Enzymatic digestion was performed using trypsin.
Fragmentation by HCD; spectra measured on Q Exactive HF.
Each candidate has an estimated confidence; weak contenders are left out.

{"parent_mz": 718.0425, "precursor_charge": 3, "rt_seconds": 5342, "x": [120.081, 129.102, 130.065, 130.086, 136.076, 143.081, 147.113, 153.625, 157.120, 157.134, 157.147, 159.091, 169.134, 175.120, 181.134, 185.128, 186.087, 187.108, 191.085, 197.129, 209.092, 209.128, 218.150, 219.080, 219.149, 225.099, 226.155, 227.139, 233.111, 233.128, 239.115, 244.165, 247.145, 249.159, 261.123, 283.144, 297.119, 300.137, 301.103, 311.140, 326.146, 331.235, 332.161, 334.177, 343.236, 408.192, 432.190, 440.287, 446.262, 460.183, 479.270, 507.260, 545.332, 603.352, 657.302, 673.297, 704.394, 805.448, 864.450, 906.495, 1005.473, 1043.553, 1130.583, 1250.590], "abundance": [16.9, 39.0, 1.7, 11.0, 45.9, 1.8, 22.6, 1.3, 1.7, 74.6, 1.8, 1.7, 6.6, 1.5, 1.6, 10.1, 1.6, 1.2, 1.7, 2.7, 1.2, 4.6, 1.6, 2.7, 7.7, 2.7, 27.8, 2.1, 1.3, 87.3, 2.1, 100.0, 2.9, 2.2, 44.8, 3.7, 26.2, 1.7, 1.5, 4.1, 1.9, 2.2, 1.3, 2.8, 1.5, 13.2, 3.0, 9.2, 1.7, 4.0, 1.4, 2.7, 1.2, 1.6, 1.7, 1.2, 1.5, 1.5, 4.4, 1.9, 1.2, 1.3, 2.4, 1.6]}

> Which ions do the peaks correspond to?
147.11 (y1 +K), 244.17 (y2 +P), 343.24 (y3 +V), 440.29 (y4 +P), 603.35 (y5 +Y), 704.39 (y6 +T), 805.45 (y7 +T), 906.50 (y8 +T), 1043.55 (y9 +H), 1130.58 (y10 +S), 185.13 (b2 +AI), 129.10 (y1-H2O), 130.09 (y1-NH3), 226.16 (y2-H2O), 227.14 (y2-NH3), 157.13 (a2), 169.13 (int(PV-CO)), 187.11 (int(VS)), 191.09 (int(SM-CO)), 197.13 (int(PV)), 219.08 (int(SM)), 219.15 (int(FV-CO)), 225.10 (int(SH)), 233.13 (int(PY-CO)), 239.12 (int(HT)), 247.15 (int(FV)), 261.12 (int(PY)), 283.14 (int(YF-CO)), 311.14 (int(YF)), 326.15 (int(SHT)), 332.16 (int(SML)), 334.18 (int(FVS)), 408.19 (int(PYF)), 507.26 (int(PYFV)), 120.08 (imm F), 136.08 (imm Y)

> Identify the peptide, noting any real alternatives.
AIPYFVSMLSHTTTYPVPK
How sure: very high

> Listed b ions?
b2.

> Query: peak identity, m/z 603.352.
m/z 603.352, ion y5, the last 5 residues (YPVPK), charge 1+.

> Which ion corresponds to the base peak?
Peak m/z 244.165 -> y2: the last 2 residues (PK), charge 1+.